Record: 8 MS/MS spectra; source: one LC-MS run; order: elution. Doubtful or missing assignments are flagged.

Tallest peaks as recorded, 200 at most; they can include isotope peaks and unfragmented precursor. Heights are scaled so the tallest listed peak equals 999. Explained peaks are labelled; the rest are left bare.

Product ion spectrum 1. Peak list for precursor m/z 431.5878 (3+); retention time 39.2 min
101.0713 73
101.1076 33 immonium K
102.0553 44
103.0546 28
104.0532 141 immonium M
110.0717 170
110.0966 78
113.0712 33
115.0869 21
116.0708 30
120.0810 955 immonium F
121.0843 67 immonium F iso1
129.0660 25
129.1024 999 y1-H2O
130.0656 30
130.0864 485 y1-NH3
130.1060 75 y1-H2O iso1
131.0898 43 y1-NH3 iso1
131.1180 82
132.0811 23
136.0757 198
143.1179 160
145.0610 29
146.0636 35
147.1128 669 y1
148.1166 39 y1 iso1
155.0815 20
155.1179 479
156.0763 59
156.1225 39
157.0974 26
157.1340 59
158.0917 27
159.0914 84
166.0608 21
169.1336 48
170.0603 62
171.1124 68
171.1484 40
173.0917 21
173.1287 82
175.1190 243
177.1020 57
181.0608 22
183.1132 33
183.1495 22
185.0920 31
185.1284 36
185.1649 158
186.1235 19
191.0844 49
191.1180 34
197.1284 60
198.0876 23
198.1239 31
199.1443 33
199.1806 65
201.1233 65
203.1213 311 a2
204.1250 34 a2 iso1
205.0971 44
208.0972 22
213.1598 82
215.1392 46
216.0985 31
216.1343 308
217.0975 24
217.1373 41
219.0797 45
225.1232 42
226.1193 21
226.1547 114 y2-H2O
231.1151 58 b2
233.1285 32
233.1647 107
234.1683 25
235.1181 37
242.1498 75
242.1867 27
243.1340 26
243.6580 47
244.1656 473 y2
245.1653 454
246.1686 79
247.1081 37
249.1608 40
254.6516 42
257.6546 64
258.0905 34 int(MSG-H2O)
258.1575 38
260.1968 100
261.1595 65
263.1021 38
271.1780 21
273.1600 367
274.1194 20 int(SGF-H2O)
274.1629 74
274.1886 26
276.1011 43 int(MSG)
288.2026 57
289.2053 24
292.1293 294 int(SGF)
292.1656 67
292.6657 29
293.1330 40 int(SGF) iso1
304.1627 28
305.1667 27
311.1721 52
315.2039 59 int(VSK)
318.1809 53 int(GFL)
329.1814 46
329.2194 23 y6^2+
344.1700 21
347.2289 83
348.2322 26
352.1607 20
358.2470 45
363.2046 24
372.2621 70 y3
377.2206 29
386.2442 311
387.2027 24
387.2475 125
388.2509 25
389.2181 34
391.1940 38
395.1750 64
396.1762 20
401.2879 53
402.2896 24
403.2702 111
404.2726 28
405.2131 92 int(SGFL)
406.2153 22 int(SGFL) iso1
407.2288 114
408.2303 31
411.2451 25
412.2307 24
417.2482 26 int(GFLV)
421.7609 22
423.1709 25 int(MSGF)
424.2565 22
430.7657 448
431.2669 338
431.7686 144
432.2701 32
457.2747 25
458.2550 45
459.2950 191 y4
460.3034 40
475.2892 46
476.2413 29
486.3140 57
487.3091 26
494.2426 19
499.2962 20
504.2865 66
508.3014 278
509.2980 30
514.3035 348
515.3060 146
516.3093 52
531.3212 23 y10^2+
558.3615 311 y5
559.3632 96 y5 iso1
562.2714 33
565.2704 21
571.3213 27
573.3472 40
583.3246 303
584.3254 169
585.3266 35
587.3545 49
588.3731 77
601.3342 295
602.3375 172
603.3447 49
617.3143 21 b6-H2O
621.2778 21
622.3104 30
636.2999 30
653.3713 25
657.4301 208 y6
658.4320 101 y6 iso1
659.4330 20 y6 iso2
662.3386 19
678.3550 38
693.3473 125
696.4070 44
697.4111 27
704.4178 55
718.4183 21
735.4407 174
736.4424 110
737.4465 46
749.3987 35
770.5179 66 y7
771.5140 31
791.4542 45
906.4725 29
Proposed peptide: VMSGFLVVSKPK picked at isotope +1
Estimated probability: 0.99
Mods: none
Matched intensity: 35%
Protein's organism: Drosophila melanogaster

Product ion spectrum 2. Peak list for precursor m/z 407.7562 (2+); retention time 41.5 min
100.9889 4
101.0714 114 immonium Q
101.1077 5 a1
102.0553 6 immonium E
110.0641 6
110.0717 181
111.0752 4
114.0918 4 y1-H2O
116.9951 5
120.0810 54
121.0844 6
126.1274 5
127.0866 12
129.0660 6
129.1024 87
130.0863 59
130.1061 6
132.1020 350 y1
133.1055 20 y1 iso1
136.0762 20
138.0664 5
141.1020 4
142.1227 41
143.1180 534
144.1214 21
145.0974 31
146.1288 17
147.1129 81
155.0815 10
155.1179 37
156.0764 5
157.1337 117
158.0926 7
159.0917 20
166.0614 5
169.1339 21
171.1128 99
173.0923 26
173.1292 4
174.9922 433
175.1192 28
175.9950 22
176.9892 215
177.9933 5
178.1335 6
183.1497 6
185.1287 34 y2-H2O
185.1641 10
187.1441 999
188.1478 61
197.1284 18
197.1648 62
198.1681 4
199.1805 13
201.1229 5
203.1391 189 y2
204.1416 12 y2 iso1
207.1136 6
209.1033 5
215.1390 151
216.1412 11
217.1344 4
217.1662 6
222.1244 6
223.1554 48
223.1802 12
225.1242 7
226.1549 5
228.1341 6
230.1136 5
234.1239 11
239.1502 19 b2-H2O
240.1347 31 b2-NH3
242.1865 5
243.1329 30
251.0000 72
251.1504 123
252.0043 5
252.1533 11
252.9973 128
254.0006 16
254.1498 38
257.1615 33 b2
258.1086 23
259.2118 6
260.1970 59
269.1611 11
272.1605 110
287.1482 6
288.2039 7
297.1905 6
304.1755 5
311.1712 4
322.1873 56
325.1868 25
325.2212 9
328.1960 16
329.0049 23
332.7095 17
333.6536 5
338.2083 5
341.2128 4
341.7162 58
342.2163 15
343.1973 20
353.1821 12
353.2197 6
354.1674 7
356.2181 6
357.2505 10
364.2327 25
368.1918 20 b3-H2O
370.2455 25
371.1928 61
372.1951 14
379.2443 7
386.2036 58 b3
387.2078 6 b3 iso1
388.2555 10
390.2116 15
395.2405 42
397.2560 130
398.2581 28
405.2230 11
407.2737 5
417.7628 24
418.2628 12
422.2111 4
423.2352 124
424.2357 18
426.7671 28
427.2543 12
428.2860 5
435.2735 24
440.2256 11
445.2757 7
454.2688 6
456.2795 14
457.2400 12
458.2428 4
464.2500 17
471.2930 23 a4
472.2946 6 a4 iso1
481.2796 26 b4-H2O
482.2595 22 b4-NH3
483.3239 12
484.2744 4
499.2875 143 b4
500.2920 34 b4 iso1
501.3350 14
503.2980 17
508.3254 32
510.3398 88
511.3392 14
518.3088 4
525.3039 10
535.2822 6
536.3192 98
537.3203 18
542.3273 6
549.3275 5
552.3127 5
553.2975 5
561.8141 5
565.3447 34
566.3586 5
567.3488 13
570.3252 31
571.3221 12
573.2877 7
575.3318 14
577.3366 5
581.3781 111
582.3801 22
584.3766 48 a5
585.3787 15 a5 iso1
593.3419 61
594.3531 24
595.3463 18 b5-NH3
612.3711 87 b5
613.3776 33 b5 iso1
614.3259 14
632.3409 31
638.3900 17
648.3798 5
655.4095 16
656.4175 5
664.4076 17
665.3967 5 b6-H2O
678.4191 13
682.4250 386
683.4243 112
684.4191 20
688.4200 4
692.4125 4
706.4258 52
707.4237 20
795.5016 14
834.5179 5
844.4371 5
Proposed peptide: KQELIAL
Estimated probability: 0.65

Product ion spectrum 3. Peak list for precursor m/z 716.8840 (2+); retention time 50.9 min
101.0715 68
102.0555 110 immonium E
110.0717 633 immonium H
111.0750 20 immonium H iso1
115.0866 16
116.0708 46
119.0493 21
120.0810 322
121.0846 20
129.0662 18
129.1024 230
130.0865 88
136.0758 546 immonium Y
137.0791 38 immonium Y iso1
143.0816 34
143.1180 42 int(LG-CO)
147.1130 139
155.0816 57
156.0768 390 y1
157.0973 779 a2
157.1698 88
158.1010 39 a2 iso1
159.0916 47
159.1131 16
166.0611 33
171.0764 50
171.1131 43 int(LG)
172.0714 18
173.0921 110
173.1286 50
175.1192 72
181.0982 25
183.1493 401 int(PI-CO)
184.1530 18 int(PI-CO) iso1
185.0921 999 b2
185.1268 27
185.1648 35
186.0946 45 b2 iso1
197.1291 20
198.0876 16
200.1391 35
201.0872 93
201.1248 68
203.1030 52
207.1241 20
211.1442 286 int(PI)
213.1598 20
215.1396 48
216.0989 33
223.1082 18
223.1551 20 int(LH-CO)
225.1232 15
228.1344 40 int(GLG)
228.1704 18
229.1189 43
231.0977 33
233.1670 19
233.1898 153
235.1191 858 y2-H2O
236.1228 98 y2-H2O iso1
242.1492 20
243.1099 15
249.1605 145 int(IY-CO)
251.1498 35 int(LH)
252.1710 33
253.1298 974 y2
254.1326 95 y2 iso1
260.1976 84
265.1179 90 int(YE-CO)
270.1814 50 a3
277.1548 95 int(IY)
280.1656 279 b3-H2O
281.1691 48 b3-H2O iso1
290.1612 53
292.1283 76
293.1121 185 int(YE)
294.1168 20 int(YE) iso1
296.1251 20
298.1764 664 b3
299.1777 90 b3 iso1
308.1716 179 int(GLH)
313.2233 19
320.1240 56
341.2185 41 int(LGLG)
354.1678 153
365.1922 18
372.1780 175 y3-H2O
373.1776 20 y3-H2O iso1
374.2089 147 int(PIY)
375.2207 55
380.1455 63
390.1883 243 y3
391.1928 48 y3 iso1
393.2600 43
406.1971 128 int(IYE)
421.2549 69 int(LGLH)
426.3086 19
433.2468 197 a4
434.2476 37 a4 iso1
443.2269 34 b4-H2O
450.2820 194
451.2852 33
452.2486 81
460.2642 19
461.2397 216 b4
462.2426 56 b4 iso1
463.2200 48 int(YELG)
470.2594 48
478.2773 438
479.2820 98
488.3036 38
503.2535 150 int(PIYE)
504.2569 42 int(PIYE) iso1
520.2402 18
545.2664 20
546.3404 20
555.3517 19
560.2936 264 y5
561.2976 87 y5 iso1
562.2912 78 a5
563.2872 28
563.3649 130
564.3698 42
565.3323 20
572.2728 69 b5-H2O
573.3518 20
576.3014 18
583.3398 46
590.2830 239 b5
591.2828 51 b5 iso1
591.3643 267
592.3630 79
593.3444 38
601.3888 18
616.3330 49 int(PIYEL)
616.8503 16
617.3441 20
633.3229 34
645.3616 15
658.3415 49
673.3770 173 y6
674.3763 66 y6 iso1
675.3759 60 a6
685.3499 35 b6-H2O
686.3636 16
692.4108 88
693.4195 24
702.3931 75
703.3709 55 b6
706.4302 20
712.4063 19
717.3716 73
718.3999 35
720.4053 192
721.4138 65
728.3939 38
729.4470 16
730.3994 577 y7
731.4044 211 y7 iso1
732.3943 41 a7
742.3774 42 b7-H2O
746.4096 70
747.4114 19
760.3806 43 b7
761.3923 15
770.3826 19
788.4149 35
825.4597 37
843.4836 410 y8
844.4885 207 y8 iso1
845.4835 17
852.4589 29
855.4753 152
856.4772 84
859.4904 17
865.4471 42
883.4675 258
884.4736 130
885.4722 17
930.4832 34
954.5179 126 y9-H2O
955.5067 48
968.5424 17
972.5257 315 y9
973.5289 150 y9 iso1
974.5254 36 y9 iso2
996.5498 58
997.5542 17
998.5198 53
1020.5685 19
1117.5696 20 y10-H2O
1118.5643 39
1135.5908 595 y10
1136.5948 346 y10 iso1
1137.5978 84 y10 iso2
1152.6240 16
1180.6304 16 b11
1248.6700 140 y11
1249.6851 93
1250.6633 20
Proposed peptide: SPIYELGLGLHPH
Estimated probability: 0.99
Mods: none
Error: +1.7 ppm
Matched intensity: 68%
Protein's organism: Drosophila melanogaster
Cleavage: one end was not made by the enzyme

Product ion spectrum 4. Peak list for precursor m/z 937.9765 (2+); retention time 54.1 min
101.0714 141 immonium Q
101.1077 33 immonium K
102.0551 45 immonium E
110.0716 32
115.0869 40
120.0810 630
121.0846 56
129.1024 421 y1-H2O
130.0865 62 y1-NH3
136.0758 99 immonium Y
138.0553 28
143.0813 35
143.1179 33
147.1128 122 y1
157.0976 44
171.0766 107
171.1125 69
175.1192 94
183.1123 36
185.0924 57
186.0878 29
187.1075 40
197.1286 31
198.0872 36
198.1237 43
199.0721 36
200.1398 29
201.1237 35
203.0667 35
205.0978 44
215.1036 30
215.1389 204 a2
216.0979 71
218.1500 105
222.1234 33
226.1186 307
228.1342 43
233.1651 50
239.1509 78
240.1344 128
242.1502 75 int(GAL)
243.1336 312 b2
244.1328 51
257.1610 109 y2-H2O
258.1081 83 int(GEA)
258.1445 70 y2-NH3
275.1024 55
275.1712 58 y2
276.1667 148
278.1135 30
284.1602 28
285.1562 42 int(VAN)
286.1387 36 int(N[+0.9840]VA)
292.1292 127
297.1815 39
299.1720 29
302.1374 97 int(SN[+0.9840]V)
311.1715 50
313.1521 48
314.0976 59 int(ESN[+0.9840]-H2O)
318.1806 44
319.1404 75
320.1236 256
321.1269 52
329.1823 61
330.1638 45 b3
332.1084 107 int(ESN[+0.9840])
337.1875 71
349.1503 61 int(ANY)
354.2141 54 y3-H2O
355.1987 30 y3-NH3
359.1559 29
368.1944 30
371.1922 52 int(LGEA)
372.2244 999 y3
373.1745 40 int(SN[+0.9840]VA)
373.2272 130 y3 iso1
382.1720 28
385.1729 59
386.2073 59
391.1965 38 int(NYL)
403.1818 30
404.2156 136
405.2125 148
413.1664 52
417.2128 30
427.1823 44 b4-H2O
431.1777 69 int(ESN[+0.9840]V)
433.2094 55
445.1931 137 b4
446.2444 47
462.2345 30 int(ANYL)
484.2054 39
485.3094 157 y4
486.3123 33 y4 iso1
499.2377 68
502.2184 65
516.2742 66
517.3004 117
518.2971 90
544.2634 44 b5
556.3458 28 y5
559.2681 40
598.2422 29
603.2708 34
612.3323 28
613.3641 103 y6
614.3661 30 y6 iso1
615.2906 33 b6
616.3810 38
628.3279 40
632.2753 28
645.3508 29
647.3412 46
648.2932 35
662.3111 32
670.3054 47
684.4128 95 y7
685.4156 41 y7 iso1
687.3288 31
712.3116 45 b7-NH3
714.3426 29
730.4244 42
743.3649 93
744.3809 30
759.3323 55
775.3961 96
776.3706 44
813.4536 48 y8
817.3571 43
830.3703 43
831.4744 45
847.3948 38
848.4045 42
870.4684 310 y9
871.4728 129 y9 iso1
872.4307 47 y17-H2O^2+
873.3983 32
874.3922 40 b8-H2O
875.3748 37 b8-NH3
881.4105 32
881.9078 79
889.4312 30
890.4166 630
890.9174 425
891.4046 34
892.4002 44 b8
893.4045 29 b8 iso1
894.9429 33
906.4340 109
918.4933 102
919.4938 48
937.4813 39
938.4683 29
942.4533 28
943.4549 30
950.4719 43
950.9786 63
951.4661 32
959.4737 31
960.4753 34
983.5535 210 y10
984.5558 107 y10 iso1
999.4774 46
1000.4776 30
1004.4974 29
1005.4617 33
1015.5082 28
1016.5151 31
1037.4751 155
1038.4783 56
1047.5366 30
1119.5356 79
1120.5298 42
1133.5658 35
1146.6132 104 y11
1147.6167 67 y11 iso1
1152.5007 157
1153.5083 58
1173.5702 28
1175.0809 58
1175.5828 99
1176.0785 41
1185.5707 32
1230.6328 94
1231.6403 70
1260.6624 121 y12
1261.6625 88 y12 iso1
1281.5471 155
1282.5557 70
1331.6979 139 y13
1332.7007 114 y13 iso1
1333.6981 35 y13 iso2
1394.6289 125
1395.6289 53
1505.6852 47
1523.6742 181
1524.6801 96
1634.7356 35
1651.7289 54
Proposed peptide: IESN[+0.9840]VANYLGEAGALPQK
Estimated probability: 0.99
Mods: deamidation on N4
Error: -2.0 ppm
Matched intensity: 39%

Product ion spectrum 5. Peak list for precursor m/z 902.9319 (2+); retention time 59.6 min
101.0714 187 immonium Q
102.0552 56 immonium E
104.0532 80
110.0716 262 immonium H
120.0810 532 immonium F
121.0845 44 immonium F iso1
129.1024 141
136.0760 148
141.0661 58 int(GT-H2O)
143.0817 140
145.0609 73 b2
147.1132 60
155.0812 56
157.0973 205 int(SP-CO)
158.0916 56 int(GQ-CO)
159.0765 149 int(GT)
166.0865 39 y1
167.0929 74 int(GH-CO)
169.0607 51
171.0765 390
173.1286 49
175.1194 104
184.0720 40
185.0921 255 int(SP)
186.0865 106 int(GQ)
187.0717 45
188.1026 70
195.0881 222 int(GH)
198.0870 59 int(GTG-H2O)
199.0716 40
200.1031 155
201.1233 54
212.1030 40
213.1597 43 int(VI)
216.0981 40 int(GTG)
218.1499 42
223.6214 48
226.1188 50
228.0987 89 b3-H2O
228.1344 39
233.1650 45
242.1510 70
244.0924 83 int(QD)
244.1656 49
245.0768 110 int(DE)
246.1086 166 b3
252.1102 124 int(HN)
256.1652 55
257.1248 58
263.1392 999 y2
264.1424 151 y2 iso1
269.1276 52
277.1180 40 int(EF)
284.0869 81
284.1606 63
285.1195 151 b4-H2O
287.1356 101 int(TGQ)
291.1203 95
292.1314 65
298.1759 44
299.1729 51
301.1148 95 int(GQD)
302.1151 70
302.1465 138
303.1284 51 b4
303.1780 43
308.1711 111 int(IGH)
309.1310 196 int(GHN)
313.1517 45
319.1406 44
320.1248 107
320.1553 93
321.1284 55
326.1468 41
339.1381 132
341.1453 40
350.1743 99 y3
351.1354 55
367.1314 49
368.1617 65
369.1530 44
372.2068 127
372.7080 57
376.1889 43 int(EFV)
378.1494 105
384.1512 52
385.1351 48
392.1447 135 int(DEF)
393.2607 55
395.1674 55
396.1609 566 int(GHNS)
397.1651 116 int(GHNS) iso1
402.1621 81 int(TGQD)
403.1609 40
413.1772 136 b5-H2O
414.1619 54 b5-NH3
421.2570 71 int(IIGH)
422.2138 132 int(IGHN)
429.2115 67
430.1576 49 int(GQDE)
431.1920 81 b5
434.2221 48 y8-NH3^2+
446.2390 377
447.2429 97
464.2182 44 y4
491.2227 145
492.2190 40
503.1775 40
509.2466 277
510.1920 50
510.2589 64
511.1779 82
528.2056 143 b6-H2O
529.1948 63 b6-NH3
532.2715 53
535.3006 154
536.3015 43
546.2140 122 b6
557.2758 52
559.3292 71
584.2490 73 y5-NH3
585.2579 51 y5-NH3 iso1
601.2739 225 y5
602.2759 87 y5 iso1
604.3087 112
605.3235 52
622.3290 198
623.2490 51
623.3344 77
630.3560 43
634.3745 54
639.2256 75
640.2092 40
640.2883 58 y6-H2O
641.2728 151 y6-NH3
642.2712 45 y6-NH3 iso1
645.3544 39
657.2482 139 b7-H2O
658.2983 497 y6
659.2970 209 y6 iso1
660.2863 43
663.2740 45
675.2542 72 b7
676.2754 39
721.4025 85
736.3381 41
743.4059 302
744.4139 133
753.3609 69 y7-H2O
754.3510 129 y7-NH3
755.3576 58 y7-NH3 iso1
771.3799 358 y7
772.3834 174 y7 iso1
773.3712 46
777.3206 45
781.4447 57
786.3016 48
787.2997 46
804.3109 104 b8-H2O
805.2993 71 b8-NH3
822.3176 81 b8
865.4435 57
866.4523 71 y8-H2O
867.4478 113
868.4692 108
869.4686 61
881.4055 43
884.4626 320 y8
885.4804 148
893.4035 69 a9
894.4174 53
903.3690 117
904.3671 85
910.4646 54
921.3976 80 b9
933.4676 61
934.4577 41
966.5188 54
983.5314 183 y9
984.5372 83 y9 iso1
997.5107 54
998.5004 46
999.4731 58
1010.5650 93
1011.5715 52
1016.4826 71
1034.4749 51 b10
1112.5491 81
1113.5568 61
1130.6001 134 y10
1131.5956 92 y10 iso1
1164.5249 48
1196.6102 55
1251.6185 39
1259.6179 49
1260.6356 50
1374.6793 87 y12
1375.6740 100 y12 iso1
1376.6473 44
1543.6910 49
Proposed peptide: SGTGQDEFVIIGHNSPF
Estimated probability: 0.99
Mods: none
Error: +3.6 ppm
Matched intensity: 54%
Protein's organism: Drosophila melanogaster
Cleavage: one end was not made by the enzyme

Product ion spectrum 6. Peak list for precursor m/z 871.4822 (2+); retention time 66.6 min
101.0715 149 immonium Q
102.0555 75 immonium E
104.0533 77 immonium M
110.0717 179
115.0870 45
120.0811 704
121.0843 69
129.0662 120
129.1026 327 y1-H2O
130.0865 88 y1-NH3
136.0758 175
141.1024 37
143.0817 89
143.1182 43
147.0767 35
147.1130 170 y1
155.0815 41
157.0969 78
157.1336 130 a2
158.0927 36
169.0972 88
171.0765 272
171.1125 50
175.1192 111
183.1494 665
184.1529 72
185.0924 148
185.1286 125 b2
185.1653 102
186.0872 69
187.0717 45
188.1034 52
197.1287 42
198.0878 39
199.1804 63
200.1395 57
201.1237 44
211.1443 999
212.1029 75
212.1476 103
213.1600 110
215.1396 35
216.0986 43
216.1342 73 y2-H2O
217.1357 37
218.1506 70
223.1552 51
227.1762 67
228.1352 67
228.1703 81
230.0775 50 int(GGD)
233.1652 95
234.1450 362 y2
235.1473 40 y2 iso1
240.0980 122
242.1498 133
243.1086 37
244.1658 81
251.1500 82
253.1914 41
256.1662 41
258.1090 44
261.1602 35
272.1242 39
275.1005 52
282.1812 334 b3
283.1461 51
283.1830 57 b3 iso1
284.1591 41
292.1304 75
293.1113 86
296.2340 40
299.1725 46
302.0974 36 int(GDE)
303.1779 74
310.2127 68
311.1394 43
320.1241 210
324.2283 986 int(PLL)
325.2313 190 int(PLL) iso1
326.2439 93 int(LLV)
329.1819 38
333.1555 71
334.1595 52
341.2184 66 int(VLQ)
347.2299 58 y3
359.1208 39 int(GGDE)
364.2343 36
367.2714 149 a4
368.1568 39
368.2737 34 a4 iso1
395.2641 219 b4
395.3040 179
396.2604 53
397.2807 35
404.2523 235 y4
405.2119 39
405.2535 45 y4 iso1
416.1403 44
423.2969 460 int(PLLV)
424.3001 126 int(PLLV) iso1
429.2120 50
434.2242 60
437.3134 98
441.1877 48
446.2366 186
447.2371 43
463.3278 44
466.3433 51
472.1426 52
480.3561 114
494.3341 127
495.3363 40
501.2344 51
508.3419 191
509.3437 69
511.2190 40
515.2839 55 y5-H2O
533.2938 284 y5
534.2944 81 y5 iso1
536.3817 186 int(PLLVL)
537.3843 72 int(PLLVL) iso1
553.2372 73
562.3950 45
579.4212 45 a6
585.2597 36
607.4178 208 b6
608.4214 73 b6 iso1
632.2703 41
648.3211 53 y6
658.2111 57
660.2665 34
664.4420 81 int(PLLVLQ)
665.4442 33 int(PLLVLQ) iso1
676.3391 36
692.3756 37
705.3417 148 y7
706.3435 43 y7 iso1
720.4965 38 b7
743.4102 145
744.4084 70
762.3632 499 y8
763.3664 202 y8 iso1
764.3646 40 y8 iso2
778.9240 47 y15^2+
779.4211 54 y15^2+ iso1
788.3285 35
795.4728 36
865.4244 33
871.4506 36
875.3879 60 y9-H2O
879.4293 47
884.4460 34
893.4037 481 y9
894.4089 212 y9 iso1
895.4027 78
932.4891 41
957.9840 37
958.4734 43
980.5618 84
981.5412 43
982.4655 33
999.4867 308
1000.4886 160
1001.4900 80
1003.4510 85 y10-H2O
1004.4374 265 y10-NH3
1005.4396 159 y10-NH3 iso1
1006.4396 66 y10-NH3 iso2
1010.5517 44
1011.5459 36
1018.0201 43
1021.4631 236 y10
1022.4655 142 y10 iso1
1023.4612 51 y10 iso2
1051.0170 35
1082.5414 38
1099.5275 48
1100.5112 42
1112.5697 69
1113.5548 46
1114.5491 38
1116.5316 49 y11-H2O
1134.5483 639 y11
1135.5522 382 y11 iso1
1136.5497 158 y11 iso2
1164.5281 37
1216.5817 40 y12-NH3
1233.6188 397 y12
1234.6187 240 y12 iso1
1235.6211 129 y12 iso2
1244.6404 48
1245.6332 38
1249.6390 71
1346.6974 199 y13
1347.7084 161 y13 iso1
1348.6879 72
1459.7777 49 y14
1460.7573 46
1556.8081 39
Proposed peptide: LAPLLVLQMGGDEGISK picked at isotope +1
Estimated probability: 0.99
Mods: none
Matched intensity: 50%
Protein's organism: Drosophila melanogaster

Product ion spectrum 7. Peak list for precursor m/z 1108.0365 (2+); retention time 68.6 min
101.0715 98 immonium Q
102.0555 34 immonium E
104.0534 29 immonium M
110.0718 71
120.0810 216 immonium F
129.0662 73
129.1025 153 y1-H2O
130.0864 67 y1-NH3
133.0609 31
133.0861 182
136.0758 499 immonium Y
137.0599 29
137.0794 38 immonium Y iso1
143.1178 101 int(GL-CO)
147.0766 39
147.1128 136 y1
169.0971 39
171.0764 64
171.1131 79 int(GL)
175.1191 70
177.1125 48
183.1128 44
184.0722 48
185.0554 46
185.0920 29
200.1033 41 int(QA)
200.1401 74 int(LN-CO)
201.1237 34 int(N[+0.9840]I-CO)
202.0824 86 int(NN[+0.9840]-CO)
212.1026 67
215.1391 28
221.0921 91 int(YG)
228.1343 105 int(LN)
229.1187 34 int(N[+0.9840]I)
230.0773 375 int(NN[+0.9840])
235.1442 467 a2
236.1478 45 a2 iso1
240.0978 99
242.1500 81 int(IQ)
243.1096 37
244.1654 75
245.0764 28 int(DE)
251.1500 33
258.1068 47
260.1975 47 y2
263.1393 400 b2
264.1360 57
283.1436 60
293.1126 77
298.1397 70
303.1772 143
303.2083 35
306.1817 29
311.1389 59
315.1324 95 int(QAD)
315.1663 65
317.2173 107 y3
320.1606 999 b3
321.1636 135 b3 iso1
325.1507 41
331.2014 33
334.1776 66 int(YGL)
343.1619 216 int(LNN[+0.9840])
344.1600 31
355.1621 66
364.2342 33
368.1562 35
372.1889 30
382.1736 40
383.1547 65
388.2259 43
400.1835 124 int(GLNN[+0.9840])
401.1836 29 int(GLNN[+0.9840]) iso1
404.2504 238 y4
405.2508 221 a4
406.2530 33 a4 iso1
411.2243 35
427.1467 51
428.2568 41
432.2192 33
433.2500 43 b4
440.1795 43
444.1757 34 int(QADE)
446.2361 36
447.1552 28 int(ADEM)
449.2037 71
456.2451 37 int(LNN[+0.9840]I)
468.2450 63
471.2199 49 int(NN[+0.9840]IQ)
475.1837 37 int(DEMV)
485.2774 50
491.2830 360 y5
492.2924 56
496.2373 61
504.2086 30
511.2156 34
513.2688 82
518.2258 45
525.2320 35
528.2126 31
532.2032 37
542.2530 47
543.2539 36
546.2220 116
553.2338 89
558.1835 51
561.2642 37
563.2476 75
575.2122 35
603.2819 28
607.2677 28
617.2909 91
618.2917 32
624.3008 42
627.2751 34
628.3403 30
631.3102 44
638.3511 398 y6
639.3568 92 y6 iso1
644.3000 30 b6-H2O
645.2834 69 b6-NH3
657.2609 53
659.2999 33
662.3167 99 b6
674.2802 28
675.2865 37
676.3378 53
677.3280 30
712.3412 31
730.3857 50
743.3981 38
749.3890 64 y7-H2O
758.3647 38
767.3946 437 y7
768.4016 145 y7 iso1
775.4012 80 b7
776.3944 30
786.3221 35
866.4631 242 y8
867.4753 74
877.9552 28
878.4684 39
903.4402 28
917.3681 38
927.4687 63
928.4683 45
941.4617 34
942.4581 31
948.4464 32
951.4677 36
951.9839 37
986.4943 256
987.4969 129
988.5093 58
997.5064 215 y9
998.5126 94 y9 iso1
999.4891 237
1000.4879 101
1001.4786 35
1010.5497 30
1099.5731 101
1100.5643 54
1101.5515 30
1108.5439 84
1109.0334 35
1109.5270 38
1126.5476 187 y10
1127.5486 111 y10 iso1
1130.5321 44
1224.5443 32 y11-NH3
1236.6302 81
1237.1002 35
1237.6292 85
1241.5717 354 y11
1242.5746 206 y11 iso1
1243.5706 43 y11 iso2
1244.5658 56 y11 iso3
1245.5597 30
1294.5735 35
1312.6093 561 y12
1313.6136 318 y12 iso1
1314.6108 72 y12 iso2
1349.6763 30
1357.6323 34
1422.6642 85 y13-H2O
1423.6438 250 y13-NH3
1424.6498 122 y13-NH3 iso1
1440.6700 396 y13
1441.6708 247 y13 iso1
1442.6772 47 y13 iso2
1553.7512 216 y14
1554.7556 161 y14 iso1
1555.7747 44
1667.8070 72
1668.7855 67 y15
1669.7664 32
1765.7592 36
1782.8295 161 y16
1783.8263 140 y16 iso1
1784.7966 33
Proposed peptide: VYGLNN[+0.9840]IQADEMVEFSSGLK
Estimated probability: 0.50
Also possible: VYGLN[+0.9840]NIQADEMVEFSSGLK (0.50)
Protein's organism: Drosophila melanogaster

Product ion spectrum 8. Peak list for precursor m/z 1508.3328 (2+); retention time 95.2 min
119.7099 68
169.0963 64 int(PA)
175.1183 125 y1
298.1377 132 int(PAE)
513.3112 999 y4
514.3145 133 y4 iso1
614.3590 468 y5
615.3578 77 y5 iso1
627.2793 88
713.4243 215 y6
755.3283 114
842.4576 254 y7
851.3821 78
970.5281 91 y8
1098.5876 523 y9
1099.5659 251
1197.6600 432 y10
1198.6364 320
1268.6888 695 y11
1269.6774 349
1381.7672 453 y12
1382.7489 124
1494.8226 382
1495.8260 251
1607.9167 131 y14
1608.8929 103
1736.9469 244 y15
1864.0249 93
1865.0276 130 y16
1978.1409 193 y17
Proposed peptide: GLPAESQNQLLQQ[+0.9840]ILLAVQQEVTPQLR
Estimated probability: 0.45
Also possible: GLPAESQNQLLQ[+0.9840]QILLAVQQEVTPQLR (0.35)

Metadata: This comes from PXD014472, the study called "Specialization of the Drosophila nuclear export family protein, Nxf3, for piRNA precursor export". Species of origin: Drosophila melanogaster. Sample details: strain: w1118; material: ovary; genotype: wild type (control); time: 3-5 days old; treatment: Nxf3 immunoprecipitation; extract: anti-Nxf3 immunoprecipitate, on-bead trypsin digest. Digested with trypsin. Spectra were acquired by HCD fragmentation; the instrument was Q Exactive HF.